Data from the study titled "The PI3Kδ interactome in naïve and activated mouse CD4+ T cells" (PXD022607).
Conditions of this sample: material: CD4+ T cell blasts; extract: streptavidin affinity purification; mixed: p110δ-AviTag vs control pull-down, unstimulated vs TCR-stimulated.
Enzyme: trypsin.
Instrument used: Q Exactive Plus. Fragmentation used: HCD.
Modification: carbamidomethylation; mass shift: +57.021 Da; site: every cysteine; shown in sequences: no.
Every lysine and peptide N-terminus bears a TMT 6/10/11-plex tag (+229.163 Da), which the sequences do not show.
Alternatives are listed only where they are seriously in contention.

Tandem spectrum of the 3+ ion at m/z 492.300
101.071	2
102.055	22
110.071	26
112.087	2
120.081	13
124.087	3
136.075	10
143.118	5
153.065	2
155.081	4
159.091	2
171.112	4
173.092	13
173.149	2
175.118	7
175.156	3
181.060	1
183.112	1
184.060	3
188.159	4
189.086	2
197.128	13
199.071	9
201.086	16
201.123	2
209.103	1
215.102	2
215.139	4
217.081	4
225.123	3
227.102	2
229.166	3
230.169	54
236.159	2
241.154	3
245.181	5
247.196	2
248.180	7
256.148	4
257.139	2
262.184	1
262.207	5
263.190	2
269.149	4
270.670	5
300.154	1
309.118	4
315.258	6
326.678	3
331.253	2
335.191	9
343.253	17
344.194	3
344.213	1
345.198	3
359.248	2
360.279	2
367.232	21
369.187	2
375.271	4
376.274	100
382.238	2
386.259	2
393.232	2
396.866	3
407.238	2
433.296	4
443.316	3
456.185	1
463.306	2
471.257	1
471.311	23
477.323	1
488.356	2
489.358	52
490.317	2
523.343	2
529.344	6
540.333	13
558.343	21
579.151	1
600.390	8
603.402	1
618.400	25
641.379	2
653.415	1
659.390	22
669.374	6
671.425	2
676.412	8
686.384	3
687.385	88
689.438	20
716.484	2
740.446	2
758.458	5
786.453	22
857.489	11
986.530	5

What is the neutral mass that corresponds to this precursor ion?
That works out to 1473.878 Da: (m/z − 1.00728) × 3.

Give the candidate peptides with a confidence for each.
LQSEVAELK (prob. 0.99)

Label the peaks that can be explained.
immonium Q (101.071); immonium E (102.055); internal-VA-CO (143.118); internal-VA (171.112); internal-AE-CO (173.092); internal-SE-CO (189.086); internal-SE-H2O (199.071); internal-AE (201.086); internal-SE (217.081); whole tag (230.169); y2++ (245.181); internal-EVA (300.154); a1 (315.258); b1 (343.253); y1-NH3 (359.248); y1 (376.274); a2 (443.316); b2 (471.311); y2 (489.358); b3-H2O (540.333); b3 (558.343); y3-H2O (600.390); y3 (618.400); a4 (659.390); b4-H2O (669.374); y4-H2O (671.425); b4 (687.385); y4 (689.438); a5 (758.458); b5 (786.453); b6 (857.489); b7 (986.530)

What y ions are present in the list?
y1, y2, y3 and y4.

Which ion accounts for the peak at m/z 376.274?
What appears at m/z 376.274 is y1, namely the last residue (K), charge 1+.

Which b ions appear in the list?
b1, b2, b3, b4, b5, b6 and b7.